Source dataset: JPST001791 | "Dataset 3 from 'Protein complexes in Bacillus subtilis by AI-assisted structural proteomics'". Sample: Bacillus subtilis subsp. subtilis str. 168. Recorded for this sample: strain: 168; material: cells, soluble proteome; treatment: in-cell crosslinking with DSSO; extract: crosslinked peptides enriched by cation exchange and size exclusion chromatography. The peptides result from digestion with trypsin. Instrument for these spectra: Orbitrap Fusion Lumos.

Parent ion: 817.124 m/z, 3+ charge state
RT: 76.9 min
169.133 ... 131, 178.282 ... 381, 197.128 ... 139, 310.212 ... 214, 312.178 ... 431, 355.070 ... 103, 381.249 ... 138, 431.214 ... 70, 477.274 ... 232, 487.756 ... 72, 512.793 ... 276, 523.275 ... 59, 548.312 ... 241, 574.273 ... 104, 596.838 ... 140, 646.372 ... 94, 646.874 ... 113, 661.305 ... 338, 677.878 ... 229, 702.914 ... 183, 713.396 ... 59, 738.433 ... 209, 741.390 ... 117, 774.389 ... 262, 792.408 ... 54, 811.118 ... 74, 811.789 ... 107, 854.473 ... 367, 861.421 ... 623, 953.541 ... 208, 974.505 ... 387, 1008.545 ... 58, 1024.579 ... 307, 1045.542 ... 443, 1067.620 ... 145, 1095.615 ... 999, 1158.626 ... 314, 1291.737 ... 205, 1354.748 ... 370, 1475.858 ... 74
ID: AIVRDGEIVAAPVLALSLSFDHR
Confidence in the match: 99%
Modified residues: none; Elemental formula: C110H181N31O32; Share of listed intensity explained: 92%; Cleavages seen: 14 of 22; From protein: Dihydrolipoyllysine-residue acetyltransferase component of pyruvate dehydrogenase complex (pdhC, P21883); Taxon: Bacillus subtilis
Peak labels:
- 1095.62: b11
- 861.42: y7
- 1045.54: y9
- 312.18: y2
- 974.51: y8
- 1354.75: y12
- 854.47: b8
- 661.31: y5
- 1158.63: y10
- 1024.58: b10
- 512.79: b10²⁺
- 774.39: y6
- 548.31: b11²⁺
- 477.27: b9²⁺
- 677.88: y12²⁺
- 310.21: internal-PVL
- 738.43: b15²⁺
- 953.54: b9
- 1291.74: b13
- 702.91: b14²⁺
- 1067.62: a11
- 596.84: b12²⁺
- 197.13: internal-PV
- 381.25: internal-APVL
- 169.13: internal-PV-CO
- 741.39: b7
- 646.87: b13²⁺ isotope
- 574.27: y4
- 646.37: b13²⁺
- 1475.86: b15
- 811.12: parent-H2O³⁺
- 487.76: y8²⁺
- 431.21: y7²⁺
- 523.28: y9²⁺
- 713.40: y13²⁺